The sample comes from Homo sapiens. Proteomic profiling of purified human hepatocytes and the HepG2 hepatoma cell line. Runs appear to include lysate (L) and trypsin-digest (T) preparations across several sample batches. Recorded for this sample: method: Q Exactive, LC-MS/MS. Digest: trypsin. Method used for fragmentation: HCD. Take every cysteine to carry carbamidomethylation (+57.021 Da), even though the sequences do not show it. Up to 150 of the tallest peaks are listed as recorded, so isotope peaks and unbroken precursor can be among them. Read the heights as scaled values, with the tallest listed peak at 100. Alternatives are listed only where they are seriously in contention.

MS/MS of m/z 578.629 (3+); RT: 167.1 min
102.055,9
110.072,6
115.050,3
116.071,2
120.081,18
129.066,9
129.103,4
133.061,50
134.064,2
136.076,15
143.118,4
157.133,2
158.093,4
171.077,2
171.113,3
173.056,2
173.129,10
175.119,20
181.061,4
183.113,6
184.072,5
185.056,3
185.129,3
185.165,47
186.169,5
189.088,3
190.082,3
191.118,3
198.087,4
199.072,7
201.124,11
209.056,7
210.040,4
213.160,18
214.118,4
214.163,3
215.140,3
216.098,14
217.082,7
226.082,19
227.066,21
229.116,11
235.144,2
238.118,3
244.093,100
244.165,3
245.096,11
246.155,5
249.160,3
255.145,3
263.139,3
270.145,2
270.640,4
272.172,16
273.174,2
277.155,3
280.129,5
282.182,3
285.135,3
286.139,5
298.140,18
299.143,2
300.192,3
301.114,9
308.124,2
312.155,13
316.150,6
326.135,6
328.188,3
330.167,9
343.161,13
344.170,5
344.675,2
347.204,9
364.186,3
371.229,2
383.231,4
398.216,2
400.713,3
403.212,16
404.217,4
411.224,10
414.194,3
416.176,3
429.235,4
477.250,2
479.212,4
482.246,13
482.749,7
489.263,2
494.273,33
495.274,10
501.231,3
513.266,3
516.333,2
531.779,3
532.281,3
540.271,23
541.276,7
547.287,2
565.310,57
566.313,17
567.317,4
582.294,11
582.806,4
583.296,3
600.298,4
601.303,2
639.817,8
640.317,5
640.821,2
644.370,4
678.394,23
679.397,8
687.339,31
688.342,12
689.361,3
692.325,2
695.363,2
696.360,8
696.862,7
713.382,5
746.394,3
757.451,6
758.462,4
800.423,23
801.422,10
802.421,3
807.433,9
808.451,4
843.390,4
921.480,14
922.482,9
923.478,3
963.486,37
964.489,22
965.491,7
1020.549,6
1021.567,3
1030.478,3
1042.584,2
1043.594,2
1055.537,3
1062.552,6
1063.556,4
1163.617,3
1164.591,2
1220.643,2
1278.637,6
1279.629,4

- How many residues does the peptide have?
  The peptide has 14 residues.

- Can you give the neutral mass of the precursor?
  By the relation M = (m/z − 1.00728) × 3, M is 1732.865 Da.

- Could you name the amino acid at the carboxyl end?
  Residue: arginine (R).

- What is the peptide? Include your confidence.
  {"DQVLDTVYLFHMPR": "very strong, 99%"}

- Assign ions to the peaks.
  H immonium = 110.072, F immonium = 120.081, Y immonium = 136.076, y(1)-NH3 = 158.093, int(TV-CO) = 173.129, y(1) = 175.119, int(TV-H2O) = 183.113, int(VL-CO) = 185.165, int(VL-CO) iso1 = 186.169, int(DT-CO) = 189.088, int(DT-H2O) = 199.072, int(TV) = 201.124, int(VL) = 213.160, int(VL) iso1 = 214.163, a(2) = 216.098, int(DT) = 217.082, b(2)-H2O = 226.082, b(2)-NH3 = 227.066, int(VY-CO) = 235.144, b(2) = 244.093, b(2) iso1 = 245.096, int(YL-CO) = 249.160, y(2)-NH3 = 255.145, int(VY) = 263.139, y(4) 2+ = 270.640, y(2) = 272.172, y(2) iso1 = 273.174, int(YL) = 277.155, int(FH) = 285.135, int(DTV-H2O) = 298.140, int(DTV-H2O) iso1 = 299.143, int(LDT-H2O) = 312.155, int(DTV) = 316.150, b(3)-NH3 = 326.135, int(VLD) = 328.188, int(LDT) = 330.167, b(3) = 343.161, y(5) 2+ = 344.170, y(5) 2+ iso1 = 344.675, int(TVY) = 364.186, int(LFH) = 398.216, y(6) 2+ = 400.713, y(3) = 403.212, y(3) iso1 = 404.217, int(FHM) = 416.176, int(VLDT) = 429.235, int(DTVY) = 479.212, y(7) 2+ = 482.246, y(7) 2+ iso1 = 482.749, y(8) 2+ = 531.779, y(8) 2+ iso1 = 532.281, y(4) = 540.271, y(4) iso1 = 541.276, y(10) 2+ = 639.817, y(10) 2+ iso1 = 640.317, y(10) 2+ iso2 = 640.821, y(5) = 687.339, y(5) iso1 = 688.342, y(11) 2+ = 696.360, y(11) 2+ iso1 = 696.862, y(6) = 800.423, y(6) iso1 = 801.422, y(6) iso2 = 802.421, y(7) = 963.486, y(7) iso1 = 964.489, y(7) iso2 = 965.491, y(8) = 1062.552, y(8) iso1 = 1063.556, y(10) = 1278.637, y(10) iso1 = 1279.629

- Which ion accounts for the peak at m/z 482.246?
  m/z 482.246: y(7) 2+, the last 7 residues (YLFHMPR), charge 2+.

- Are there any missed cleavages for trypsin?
  Missed cleavages: none.

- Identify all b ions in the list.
  b2 and b3.

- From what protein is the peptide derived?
  PAN2-PAN3 deadenylation complex catalytic subunit PAN2 (PAN2, Q504Q3), residues 1098 to 1111.